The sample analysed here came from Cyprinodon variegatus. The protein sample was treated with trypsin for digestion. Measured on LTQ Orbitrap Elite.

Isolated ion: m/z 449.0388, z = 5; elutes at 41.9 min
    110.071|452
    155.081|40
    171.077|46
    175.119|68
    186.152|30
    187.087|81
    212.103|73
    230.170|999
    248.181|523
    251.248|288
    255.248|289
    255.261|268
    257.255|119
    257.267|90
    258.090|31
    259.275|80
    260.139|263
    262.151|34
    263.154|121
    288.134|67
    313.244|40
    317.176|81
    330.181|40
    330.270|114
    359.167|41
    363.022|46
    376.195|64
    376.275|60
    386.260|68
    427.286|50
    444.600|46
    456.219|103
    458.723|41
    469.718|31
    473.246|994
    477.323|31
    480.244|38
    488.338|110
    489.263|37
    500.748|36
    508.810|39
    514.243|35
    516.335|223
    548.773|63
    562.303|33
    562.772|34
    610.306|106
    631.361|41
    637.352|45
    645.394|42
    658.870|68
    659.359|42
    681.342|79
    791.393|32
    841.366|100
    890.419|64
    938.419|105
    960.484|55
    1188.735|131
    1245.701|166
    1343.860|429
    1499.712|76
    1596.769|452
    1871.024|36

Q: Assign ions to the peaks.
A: y1 = 175.12; y2 = 262.15; y3 = 376.20; y4 = 473.25; y5 = 610.31; y6 = 681.34; y7 = 841.37; y8 = 938.42; y8++ = 469.72; y3-NH3 = 359.17; y4-NH3 = 456.22; imm(H) = 110.07; intact tag = 230.17

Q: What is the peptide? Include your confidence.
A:
  [TMT6plex]-TWK[TMT6plex]PGSSTPC[Carbamidomethyl]AHPNSR - confident, 99%